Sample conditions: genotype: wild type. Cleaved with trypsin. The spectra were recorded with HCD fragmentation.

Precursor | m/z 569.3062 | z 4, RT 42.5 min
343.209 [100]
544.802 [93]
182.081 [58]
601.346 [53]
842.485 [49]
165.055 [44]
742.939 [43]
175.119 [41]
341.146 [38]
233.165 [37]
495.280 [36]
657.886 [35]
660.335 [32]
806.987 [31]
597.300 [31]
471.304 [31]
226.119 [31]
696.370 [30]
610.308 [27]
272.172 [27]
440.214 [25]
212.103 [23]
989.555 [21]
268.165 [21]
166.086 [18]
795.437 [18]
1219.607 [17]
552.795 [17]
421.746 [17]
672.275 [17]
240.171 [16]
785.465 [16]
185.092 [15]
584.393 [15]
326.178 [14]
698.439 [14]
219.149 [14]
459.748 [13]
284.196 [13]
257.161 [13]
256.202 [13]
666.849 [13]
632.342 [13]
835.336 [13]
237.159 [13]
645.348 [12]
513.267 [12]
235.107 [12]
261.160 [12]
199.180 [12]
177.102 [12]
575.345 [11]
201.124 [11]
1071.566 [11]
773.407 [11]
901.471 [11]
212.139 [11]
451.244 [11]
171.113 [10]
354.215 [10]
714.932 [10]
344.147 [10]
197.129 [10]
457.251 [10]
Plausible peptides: unassigned